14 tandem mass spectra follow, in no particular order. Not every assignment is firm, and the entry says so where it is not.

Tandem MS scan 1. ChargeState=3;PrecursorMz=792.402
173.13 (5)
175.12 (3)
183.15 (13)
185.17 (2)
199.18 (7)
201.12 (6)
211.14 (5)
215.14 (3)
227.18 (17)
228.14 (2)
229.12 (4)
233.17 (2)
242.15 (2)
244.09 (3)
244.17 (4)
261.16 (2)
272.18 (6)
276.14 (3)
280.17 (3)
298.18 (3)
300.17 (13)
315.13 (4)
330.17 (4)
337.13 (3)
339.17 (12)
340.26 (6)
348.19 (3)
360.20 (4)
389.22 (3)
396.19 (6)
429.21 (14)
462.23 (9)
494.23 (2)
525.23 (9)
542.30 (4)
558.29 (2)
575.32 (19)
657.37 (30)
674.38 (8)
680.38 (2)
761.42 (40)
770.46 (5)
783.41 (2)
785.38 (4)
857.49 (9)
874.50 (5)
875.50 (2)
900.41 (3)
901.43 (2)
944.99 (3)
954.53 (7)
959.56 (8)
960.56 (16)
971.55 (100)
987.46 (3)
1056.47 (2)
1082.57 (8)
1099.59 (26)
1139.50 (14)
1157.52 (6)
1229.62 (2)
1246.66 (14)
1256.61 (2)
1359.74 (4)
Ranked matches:
#1 LWEINEDSSTVEPISVLNNSK via the M+1 peak - 99%
Mods: none | Formula: C103H164N26O38 | Backbone bonds with an ion: 13 of 20 | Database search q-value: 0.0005
Interpreted peaks: {"348.19": "y(3)", "462.23": "y(4)", "575.32": "y(5)", "674.38": "y(6)", "761.42": "y(7)", "874.50": "y(8)", "971.55": "y(9)", "300.17": "b(2)", "429.21": "b(3)", "542.30": "b(4)", "785.38": "b(6)", "900.41": "b(7)", "987.46": "b(8)", "558.29": "y(5)-NH3", "657.37": "y(6)-NH3", "857.49": "y(8)-NH3", "954.53": "y(9)-NH3", "1082.57": "y(10)-H2O", "1056.47": "b(9)-H2O", "1157.52": "b(10)-H2O", "272.18": "a(2)", "173.13": "internal-TV-CO", "183.15": "internal-PI-CO", "201.12": "internal-TV", "211.14": "internal-PI", "228.14": "internal-IN", "229.12": "internal-VE", "244.09": "internal-NE", "280.17": "internal-PIS-H2O", "298.18": "internal-PIS", "330.17": "internal-TVE"}

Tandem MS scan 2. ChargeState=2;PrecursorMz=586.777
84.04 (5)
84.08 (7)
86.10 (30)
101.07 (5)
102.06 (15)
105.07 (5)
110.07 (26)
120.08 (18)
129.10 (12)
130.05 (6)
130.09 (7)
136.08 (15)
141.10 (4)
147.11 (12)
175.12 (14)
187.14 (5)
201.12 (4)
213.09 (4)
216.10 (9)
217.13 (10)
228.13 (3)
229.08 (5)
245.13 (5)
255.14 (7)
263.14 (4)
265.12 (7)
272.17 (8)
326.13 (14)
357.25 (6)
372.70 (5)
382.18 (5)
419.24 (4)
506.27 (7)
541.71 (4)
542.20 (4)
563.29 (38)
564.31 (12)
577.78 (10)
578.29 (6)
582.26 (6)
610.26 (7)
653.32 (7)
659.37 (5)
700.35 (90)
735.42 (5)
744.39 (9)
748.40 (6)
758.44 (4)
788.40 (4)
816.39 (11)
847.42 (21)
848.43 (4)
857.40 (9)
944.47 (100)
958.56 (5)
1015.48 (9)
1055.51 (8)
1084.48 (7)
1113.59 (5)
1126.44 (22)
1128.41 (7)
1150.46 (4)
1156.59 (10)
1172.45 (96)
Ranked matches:
#1 [Formyl]-AEPFHGSFPR - 90%
Mods: formylation on the N-terminus | Formula: C54H73N15O15 | Backbone bonds with an ion: 8 of 9 | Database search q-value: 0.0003
Interpreted peaks: {"175.12": "y(1)", "272.17": "y(2)", "419.24": "y(3)", "506.27": "y(4)", "563.29": "y(5)", "700.35": "y(6)", "847.42": "y(7)", "944.47": "y(8)", "229.08": "b(2)", "326.13": "b(3)", "610.26": "b(5)", "255.14": "y(2)-NH3", "1055.51": "y(9)-H2O", "582.26": "a(5)", "577.78": "p-H2O++", "217.13": "internal-PF-CO", "245.13": "internal-PF", "382.18": "internal-PFH", "84.04": "imm(E-H2O)", "102.06": "imm(E)", "110.07": "imm(H)", "120.08": "imm(F)"}

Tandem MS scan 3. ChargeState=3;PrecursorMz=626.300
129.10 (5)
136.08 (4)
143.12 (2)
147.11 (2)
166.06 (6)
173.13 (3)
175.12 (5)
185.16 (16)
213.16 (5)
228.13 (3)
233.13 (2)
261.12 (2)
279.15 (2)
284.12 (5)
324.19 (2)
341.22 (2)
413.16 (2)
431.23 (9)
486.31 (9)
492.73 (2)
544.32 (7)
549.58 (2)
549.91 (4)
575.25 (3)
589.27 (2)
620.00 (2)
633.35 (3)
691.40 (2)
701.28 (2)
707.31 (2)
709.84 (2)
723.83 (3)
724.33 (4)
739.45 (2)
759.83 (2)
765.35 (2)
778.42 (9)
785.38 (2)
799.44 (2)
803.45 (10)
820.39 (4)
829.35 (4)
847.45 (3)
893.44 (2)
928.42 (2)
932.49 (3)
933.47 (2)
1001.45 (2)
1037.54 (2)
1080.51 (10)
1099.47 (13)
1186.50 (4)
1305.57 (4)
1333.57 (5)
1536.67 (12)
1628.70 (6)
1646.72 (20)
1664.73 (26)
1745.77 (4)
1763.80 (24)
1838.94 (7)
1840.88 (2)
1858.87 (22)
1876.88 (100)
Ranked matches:
#1 IVQSGKDFADSFLGAQR and a calcium ion in place of two protons (+37.947 Da), position not fixed by the fragments - 90%
Interpreted peaks: {"175.12": "y(1)", "431.23": "y(4)", "544.32": "y(5)", "691.40": "y(6)", "778.42": "y(7)", "893.44": "y(8)", "1536.67": "y(14)", "1664.73": "y(15)", "1763.80": "y(16)", "213.16": "b(2)", "341.22": "b(3)", "492.73": "b(9)++", "1099.47": "b(10)", "1186.50": "b(11)", "1333.57": "b(12)", "723.83": "b(13)++", "759.83": "y(14)-H2O++", "1646.72": "y(15)-H2O", "1745.77": "y(16)-H2O", "324.19": "b(3)-NH3", "185.16": "a(2)", "1305.57": "a(12)", "1876.88": "p", "724.33": "b(13)++ isotope"}

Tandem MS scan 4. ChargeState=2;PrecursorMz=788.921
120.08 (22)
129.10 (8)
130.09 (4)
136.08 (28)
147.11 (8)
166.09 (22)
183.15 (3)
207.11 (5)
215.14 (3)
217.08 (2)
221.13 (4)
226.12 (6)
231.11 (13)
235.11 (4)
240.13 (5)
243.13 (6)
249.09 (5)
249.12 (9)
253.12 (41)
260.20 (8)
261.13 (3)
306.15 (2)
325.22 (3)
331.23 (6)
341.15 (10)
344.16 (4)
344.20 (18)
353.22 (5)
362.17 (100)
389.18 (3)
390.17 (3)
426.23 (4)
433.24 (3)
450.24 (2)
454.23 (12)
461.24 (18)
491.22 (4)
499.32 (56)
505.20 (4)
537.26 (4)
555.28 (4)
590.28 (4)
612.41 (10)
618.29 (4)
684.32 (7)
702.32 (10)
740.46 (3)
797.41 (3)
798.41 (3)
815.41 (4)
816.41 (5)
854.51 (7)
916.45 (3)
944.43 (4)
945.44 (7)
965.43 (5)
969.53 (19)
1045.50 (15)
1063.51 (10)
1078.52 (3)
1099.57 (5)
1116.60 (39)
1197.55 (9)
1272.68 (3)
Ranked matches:
#1 [Formyl]-IYGVFDNQLPAALK - 90%
Mods: formylation on the N-terminus | Formula: C74H113N17O21 | Backbone bonds with an ion: 11 of 13 | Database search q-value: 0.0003
Interpreted peaks: {"147.11": "y(1)", "260.20": "y(2)", "331.23": "y(3)", "499.32": "y(5)", "612.41": "y(6)", "740.46": "y(7)", "854.51": "y(8)", "969.53": "y(9)", "1116.60": "y(10)", "1272.68": "y(12)", "362.17": "b(3)", "461.24": "b(4)", "965.43": "b(8)", "1078.52": "b(9)", "129.10": "y(1)-H2O", "130.09": "y(1)-NH3", "1099.57": "y(10)-NH3", "344.16": "b(3)-H2O", "433.24": "a(4)", "240.13": "internal-PAA", "353.22": "internal-LPAA", "505.20": "internal-FDNQ", "120.08": "imm(F)", "136.08": "imm(Y)"}

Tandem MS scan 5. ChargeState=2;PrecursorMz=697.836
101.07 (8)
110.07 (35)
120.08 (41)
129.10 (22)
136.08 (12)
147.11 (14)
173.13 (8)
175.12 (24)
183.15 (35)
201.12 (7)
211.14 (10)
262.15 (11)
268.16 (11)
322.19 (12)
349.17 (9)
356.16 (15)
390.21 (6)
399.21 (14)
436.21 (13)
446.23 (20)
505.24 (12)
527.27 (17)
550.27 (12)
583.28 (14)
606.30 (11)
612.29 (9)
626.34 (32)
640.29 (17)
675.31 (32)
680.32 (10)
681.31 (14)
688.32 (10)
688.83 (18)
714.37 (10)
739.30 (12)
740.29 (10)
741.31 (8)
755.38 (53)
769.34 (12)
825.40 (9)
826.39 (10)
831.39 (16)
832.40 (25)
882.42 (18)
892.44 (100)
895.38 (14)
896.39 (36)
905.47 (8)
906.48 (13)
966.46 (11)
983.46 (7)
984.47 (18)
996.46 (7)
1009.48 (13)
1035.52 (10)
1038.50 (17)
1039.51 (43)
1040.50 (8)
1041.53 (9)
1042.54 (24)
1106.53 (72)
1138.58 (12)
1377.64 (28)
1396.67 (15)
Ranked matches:
#1 C[Pyro-carbamidomethyl]IVFHEVQHSR - 75%
Interpreted peaks: {"175.12": "y(1)", "262.15": "y(2)", "399.21": "y(3)", "527.27": "y(4)", "626.34": "y(5)", "755.38": "y(6)", "892.44": "y(7)", "1039.51": "y(8)", "1138.58": "y(9)", "356.16": "b(3)", "640.29": "b(5)", "769.34": "b(6)", "996.46": "b(8)", "612.29": "a(5)", "688.83": "p-H2O++", "101.07": "imm(Q)", "110.07": "imm(H)", "120.08": "imm(F)"}

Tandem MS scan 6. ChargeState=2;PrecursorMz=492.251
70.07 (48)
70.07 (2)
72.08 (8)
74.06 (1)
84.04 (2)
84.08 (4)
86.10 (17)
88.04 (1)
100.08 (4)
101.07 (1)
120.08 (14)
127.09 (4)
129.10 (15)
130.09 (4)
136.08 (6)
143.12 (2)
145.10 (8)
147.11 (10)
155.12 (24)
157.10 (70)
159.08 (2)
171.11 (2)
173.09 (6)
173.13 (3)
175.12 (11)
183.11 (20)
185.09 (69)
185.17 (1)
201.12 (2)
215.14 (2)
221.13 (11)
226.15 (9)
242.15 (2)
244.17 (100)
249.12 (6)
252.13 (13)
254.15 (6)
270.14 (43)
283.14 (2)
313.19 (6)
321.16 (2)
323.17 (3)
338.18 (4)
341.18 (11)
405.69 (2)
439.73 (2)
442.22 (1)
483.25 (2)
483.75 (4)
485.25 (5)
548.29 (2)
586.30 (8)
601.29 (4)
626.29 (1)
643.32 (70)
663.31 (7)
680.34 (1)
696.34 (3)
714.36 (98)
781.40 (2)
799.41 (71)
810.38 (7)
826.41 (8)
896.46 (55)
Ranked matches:
#1 VGPQGFYSK via the M+1 peak - 55%
Interpreted peaks: {"147.11": "y(1)", "601.29": "y(5)", "826.41": "y(7)", "442.22": "y(8)++", "157.10": "b(2)", "254.15": "b(3)", "586.30": "b(6)", "130.09": "y(1)-NH3", "129.10": "a(2)", "226.15": "a(3)", "70.07": "imm(P)", "72.08": "imm(V)", "84.04": "imm(Q-NH3)", "84.08": "imm(K-NH3)", "101.07": "imm(Q)", "120.08": "imm(F)", "136.08": "imm(Y)"}

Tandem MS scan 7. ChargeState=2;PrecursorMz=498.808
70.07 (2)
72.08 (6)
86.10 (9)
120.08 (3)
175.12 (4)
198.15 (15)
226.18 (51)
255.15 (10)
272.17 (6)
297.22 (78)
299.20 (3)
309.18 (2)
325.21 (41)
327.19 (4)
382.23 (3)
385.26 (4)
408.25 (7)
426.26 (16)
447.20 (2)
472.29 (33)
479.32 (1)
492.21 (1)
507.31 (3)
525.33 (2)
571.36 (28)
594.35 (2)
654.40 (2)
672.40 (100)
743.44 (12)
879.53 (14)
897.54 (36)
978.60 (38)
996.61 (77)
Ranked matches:
#1 [Carbamidomethyl]-KGKTRPPR - 35%
Interpreted peaks: {"175.12": "y(1)", "272.17": "y(2)", "525.33": "y(4)", "472.29": "b(4)", "255.15": "y(2)-NH3", "507.31": "y(4)-H2O", "996.61": "p", "70.07": "imm(P)"}

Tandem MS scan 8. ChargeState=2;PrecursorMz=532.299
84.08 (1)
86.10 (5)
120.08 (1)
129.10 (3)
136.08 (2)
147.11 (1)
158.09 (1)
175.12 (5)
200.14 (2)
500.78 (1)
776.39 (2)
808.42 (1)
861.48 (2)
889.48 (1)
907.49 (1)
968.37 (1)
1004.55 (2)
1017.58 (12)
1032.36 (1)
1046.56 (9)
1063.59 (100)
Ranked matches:
#1 RVVET[Formyl]YIR - 35%
Interpreted peaks: {"175.12": "y(1)", "808.42": "y(6)", "907.49": "y(7)", "776.39": "b(6)", "889.48": "b(7)", "158.09": "y(1)-NH3", "861.48": "a(7)", "1063.59": "p", "86.10": "imm(L/I)", "136.08": "imm(Y)"}

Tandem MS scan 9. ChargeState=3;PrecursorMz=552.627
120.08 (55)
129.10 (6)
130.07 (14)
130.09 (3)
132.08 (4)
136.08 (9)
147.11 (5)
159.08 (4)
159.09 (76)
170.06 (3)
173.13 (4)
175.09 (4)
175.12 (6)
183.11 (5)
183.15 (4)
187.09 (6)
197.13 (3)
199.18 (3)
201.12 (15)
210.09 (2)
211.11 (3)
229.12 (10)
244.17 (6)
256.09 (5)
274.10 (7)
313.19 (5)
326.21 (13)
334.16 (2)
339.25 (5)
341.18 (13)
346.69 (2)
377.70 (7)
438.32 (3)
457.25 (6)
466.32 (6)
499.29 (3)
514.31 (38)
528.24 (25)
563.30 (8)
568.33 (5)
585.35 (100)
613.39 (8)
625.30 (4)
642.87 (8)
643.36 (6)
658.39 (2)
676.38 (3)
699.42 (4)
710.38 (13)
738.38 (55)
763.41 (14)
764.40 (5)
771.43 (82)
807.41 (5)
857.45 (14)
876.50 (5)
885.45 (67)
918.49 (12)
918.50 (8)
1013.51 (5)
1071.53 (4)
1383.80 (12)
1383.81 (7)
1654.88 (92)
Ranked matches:
#1 [Formyl]-EDVRPIFWANRPK - 75%
Interpreted peaks: {"147.11": "y(1)", "244.17": "y(2)", "514.31": "y(4)", "585.35": "y(5)", "771.43": "y(6)", "918.49": "y(7)", "642.87": "y(10)++", "1383.80": "y(11)", "528.24": "b(4)", "625.30": "b(5)", "738.38": "b(6)", "885.45": "b(7)", "1071.53": "b(8)", "129.10": "y(1)-H2O", "130.09": "y(1)-NH3", "568.33": "y(5)-NH3", "377.70": "y(6)-NH3++", "710.38": "a(6)", "857.45": "a(7)", "334.16": "internal-FW", "466.32": "internal-VRPI", "120.08": "imm(F)", "159.09": "imm(W)"}

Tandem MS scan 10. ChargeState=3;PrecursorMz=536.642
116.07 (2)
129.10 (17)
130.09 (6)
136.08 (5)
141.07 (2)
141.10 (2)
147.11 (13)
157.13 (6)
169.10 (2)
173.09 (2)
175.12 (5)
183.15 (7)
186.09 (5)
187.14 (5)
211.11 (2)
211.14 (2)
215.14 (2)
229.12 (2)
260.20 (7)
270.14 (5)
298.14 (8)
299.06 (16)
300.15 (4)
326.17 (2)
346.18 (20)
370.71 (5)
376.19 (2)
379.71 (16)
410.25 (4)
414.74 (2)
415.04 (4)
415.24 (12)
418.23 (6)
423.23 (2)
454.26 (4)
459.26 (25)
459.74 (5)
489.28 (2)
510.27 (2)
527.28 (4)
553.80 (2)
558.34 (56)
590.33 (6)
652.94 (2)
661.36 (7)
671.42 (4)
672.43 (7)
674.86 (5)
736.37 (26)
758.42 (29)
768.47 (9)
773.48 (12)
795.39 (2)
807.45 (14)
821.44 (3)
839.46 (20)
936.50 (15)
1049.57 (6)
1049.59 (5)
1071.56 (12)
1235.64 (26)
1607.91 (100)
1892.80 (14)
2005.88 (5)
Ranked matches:
#1 [Formyl]-RPKPGGDVTIGELLK - 75%
Interpreted peaks: {"147.11": "y(1)", "260.20": "y(2)", "187.14": "y(3)++", "672.43": "y(6)", "773.48": "y(7)", "410.25": "b(3)", "736.37": "b(7)", "418.23": "b(8)++", "1049.57": "b(10)", "553.80": "b(11)++", "1235.64": "b(12)", "674.86": "b(13)++", "129.10": "y(1)-H2O", "130.09": "y(1)-NH3", "459.74": "b(9)-H2O++", "1607.91": "p", "300.15": "internal-IGE"}

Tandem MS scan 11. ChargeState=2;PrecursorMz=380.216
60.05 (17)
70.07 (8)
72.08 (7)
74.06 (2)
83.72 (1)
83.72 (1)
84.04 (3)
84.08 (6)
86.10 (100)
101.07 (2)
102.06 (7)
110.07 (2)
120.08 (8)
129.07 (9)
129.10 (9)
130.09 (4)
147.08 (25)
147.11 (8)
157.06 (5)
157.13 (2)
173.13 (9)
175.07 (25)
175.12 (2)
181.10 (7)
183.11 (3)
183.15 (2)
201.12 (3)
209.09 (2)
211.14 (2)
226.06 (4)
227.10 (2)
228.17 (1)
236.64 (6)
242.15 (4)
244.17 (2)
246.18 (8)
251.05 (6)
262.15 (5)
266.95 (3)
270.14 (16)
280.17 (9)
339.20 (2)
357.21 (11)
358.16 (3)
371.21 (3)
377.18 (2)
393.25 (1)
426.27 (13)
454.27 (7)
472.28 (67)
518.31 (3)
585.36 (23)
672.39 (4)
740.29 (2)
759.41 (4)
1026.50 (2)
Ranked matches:
#1 SSLPT[Formyl]VK - 90%
Mods: formylation on T5 | Formula: C33H58N8O12 | Backbone bonds with an ion: 5 of 6 | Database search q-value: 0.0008
Interpreted peaks: {"147.11": "y(1)", "246.18": "y(2)", "472.28": "y(4)", "236.64": "y(4)++", "585.36": "y(5)", "672.39": "y(6)", "175.07": "b(2)", "129.10": "y(1)-H2O", "130.09": "y(1)-NH3", "228.17": "y(2)-H2O", "357.21": "y(3)-H2O", "454.27": "y(4)-H2O", "157.06": "b(2)-H2O", "270.14": "b(3)-H2O", "60.05": "a(1)", "147.08": "a(2)", "371.21": "p-H2O++", "173.13": "internal-SL-CO", "183.11": "internal-SL-H2O", "183.15": "internal-LP-CO", "201.12": "internal-SL", "209.09": "internal-PT[Formyl]-H2O", "211.14": "internal-LP", "227.10": "internal-PT[Formyl]", "70.07": "imm(P)", "72.08": "imm(V)", "84.08": "imm(K-NH3)", "86.10": "imm(L/I)"}

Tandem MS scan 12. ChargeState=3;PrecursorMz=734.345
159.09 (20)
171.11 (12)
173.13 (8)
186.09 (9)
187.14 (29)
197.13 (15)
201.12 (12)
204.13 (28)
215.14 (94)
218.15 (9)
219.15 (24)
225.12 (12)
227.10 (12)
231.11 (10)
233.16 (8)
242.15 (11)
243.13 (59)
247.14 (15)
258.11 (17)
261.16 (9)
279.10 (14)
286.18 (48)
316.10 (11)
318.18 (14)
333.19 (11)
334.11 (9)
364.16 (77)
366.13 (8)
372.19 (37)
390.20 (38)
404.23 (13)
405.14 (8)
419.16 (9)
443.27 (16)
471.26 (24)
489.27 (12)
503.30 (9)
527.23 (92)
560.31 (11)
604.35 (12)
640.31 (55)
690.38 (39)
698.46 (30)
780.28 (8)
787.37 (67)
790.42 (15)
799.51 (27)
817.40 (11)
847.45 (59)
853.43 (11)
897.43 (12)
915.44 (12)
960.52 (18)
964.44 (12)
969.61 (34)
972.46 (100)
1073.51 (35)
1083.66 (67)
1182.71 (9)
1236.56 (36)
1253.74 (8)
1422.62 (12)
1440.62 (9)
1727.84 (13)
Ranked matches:
#1 ELFVAAEGM[Oxidation]YTGQFLYC[Carbamidomethyl]GK via the M+1 peak - 99%
Mods: oxidation on M9 and carbamidomethylation on C17 | Formula: C100H146N22O30S2 | Backbone bonds with an ion: 14 of 18 | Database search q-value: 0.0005
Interpreted peaks: {"204.13": "y(2)", "364.16": "y(3)", "527.23": "y(4)", "640.31": "y(5)", "787.37": "y(6)", "915.44": "y(7)", "972.46": "y(8)", "1073.51": "y(9)", "1236.56": "y(10)", "1440.62": "y(12)", "243.13": "b(2)", "390.20": "b(3)", "489.27": "b(4)", "560.31": "b(5)", "964.44": "b(9)", "1422.62": "y(12)-H2O", "225.12": "b(2)-H2O", "372.19": "b(3)-H2O", "471.26": "b(4)-H2O", "215.14": "a(2)", "171.11": "internal-VA", "186.09": "internal-GQ", "219.15": "internal-FV-CO", "233.16": "internal-LF-CO", "242.15": "internal-VAA", "247.14": "internal-FV", "258.11": "internal-AEG", "261.16": "internal-LF", "316.10": "internal-EGM[Oxidation]-H2O", "318.18": "internal-FVA", "334.11": "internal-EGM[Oxidation]", "405.14": "internal-AEGM[Oxidation]"}

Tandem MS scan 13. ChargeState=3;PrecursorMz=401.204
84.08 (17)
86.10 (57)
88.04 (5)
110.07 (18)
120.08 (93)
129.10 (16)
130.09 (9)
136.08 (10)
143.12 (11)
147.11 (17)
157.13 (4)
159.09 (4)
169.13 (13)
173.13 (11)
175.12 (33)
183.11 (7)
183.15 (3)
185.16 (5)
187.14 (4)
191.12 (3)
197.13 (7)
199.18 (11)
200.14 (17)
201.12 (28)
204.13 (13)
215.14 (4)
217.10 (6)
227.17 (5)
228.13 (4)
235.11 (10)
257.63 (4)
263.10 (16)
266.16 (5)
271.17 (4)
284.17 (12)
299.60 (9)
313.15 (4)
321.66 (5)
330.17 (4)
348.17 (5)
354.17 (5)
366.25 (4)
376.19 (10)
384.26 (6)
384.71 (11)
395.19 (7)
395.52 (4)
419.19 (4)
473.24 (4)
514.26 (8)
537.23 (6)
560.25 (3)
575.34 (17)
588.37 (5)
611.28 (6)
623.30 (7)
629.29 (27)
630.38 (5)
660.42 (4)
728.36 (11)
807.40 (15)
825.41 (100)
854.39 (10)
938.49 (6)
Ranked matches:
#1 FDLPVDTEHK via the M+1 peak - 99%
Mods: none | Formula: C54H81N13O18 | Backbone bonds with an ion: 7 of 9 | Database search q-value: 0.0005
Interpreted peaks: {"147.11": "y(1)", "284.17": "y(2)", "514.26": "y(4)", "257.63": "y(4)++", "629.29": "y(5)", "728.36": "y(6)", "825.41": "y(7)", "938.49": "y(8)", "263.10": "b(2)", "376.19": "b(3)", "473.24": "b(4)", "129.10": "y(1)-H2O", "130.09": "y(1)-NH3", "266.16": "y(2)-H2O", "611.28": "y(5)-H2O", "807.40": "y(7)-H2O", "235.11": "a(2)", "169.13": "internal-PV-CO", "197.13": "internal-PV", "84.08": "imm(K-NH3)", "86.10": "imm(L/I)", "88.04": "imm(D)", "110.07": "imm(H)", "120.08": "imm(F)"}

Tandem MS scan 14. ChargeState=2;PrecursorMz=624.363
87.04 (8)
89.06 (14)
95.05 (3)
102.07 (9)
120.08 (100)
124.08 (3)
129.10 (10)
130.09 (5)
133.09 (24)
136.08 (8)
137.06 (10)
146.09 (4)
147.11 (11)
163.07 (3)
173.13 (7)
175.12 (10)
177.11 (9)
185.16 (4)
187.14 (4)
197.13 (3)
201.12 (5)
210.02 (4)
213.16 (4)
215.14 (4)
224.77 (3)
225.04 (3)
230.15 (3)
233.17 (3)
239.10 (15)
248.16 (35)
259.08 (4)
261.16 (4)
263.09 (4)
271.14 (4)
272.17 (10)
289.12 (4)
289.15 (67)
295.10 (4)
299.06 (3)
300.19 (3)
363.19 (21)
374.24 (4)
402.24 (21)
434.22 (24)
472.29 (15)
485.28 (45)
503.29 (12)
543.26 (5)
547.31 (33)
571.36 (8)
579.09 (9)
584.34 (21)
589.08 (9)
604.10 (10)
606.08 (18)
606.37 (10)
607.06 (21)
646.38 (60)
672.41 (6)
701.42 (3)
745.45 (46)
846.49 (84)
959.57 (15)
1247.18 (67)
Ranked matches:
#1 [Formyl]-IFLTVVLADTK - 90%
Mods: formylation on the N-terminus | Formula: C59H98N12O17 | Backbone bonds with an ion: 9 of 10 | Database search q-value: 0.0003
Interpreted peaks: {"147.11": "y(1)", "248.16": "y(2)", "363.19": "y(3)", "434.22": "y(4)", "547.31": "y(5)", "646.38": "y(6)", "745.45": "y(7)", "846.49": "y(8)", "959.57": "y(9)", "289.15": "b(2)", "402.24": "b(3)", "503.29": "b(4)", "701.42": "b(6)", "129.10": "y(1)-H2O", "130.09": "y(1)-NH3", "230.15": "y(2)-H2O", "271.14": "b(2)-H2O", "485.28": "b(4)-H2O", "584.34": "b(5)-H2O", "261.16": "a(2)", "374.24": "a(3)", "173.13": "internal-TV-CO", "185.16": "internal-VL-CO", "187.14": "internal-LT-CO", "197.13": "internal-LT-H2O", "201.12": "internal-TV", "213.16": "internal-VL", "215.14": "internal-LT", "300.19": "internal-TVV", "120.08": "imm(F)"}

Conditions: Source organism: Arabidopsis thaliana. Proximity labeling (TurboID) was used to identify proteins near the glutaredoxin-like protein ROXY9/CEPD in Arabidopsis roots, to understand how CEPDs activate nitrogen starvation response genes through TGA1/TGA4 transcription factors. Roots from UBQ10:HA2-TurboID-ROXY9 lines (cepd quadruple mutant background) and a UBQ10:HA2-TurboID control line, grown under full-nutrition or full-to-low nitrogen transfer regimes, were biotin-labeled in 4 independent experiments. Protein cleavage by trypsin. The data come from Q Exactive HF. Where isotope peaks gave a fragment's charge, it was converted to its singly charged m/z.